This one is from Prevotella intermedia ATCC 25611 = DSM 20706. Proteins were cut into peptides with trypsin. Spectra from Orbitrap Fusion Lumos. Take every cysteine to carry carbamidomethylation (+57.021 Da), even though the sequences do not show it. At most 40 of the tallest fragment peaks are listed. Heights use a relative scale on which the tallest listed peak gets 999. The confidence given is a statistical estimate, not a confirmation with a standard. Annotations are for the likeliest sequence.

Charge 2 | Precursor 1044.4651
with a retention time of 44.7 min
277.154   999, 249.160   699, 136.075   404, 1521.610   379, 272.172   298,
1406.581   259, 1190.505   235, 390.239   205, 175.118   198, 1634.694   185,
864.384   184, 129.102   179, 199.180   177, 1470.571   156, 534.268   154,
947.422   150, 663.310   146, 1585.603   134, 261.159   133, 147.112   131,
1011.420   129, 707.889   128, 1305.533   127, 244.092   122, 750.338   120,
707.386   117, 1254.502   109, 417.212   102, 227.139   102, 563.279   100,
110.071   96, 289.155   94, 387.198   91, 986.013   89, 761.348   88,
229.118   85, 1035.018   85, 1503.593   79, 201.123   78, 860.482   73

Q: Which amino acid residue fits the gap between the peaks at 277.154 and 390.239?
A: Peak-to-peak difference 113.085; matches leucine or isoleucine (L/I), residue mass 113.084.

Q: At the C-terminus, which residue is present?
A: Proline [P].

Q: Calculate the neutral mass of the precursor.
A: From (m/z − 1.00728) × 2 we get 2086.916 Da.

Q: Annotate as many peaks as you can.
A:
272.17 → y(2)
387.20 → y(3)
534.27 → y(4)
663.31 → y(5)
750.34 → y(6)
864.38 → y(7)
1011.42 → y(8)
1254.50 → y(10)
1470.57 → y(12)
1585.60 → y(13)
277.15 → b(2)
390.24 → b(3)
947.42 → y(8)-CH4SO
1190.51 → y(10)-CH4SO
1305.53 → y(11)-CH4SO
1406.58 → y(12)-CH4SO
1521.61 → y(13)-CH4SO
1634.69 → y(14)-CH4SO
249.16 → a(2)
201.12 → internal LD-CO
229.12 → internal LD
244.09 → internal NE
136.08 → imm Y

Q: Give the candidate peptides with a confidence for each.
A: LYLLDTDNEM[Oxidation]NSEFDRP [99%]

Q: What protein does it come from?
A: DUF3417 domain-containing protein (CTM62_06735, A0A2D3L7M1), residues 220 to 236 (shared; other genes: 13).